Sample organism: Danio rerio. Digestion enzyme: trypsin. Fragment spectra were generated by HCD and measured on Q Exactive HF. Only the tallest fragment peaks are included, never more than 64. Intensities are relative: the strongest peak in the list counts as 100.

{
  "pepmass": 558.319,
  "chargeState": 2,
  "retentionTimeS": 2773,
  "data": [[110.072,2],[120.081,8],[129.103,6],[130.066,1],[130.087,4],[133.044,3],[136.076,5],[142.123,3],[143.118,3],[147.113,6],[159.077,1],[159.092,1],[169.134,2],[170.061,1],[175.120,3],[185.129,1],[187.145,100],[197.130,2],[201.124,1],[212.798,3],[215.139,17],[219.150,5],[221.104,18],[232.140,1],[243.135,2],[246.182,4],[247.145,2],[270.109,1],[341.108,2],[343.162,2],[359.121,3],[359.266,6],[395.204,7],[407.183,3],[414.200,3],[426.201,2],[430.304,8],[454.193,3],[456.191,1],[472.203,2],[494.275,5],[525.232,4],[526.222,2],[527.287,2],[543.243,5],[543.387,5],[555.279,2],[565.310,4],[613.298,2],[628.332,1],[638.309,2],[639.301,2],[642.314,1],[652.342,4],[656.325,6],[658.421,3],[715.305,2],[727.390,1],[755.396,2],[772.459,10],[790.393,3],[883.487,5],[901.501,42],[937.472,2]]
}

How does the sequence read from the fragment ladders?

Precursor: m/z 558.319; charge: 2+; neutral mass: 1114.623 Da.

The y ladder begins at 19.018 (water plus a proton) and is read from the C-terminus:
y1 147.113: +128.095 = K
y2 246.182: +99.069 = V
y3 359.266: +113.084 = L/I
y4 430.304: +71.038 = A
y5 543.387: +113.083 = L/I
y6 658.421: +115.034 = D
y7 772.459: +114.038 = N
y8 901.501: +129.042 = E
From the final y ion to the full peptide (MH+): 214.13 = a gap that fits L/I + T (order open)

Putting the steps together: [gap 214.13]ENDLALVK. This is not a full sequence. Any L could be I.

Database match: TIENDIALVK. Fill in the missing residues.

The gap of 214.13 is TI, calculated 214.132.
Its calculated mass is 1114.623 Da, and the precursor gives 1114.623.

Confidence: 99%
Annotated peaks: {"187.15": "a2", "901.50": "y8", "215.14": "b2", "772.46": "y7", "430.30": "y4", "147.11": "y1", "129.10": "y1-H2O", "359.27": "y3", "883.49": "y8-H2O", "543.39": "y5", "246.18": "y2", "130.09": "y1-NH3", "414.20": "NDIA internal", "359.12": "END internal", "658.42": "y6", "472.20": "IEND internal", "243.14": "IE internal", "197.13": "b2-H2O", "343.16": "NDI internal", "341.11": "END-H2O internal", "185.13": "IA internal"}